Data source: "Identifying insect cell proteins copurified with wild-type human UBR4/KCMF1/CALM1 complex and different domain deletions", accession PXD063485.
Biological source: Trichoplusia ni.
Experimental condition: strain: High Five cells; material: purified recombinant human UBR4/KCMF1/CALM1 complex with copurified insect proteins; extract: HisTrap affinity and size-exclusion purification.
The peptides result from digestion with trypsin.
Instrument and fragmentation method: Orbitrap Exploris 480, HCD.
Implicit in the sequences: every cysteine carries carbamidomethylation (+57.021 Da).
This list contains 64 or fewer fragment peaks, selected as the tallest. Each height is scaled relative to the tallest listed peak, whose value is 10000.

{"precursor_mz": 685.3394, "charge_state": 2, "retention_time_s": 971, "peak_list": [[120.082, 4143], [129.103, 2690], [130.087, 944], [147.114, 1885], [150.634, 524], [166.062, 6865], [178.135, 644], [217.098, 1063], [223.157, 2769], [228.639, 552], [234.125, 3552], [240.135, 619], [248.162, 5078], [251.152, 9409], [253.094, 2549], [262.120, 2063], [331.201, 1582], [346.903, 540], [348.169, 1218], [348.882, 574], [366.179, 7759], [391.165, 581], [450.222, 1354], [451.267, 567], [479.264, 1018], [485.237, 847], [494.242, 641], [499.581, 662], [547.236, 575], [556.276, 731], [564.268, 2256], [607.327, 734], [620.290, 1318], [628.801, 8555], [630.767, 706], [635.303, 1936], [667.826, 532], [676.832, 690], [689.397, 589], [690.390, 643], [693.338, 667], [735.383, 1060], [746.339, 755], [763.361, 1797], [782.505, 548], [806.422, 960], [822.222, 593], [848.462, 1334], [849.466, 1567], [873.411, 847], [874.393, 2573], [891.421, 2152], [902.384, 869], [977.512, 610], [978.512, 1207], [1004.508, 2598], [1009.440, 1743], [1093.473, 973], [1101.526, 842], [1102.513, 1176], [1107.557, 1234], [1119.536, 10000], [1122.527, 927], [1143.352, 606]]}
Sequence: IHDIQQANSDTK
Posterior probability: 0.99
Modified residues: none
Calculated monoisotopic mass: 1368.6634 Da
Protein's organism: Trichoplusia ni
Observed mass: 1368.664 Da
Peak identities:
  129.103 y1-H2O+
  130.087 y1-NH3+
  147.114 y1+
  223.157 a2+
  248.162 y2+
  251.152 b2+
  253.094 internal HD
  348.169 b3-H2O+
  366.179 b3+
  450.222 y4+
  451.267 a4+
  479.264 b4+
  485.237 internal DIQQ
  494.242 y9-NH3++
  547.236 y5-NH3+
  564.268 y5+
  607.327 b5+
  620.290 y11-NH3++
  628.801 y11++
  635.303 y6+
  676.832 prec-NH3++
  735.383 b6+
  746.339 y7-NH3+
  763.361 y7+
  806.422 b7+
  873.411 y8-H2O+
  874.393 y8-NH3+
  891.421 y8+
  1004.508 y9+
  1101.526 y10-H2O+
  1102.513 y10-NH3+
  1119.536 y10+
  1122.527 b10+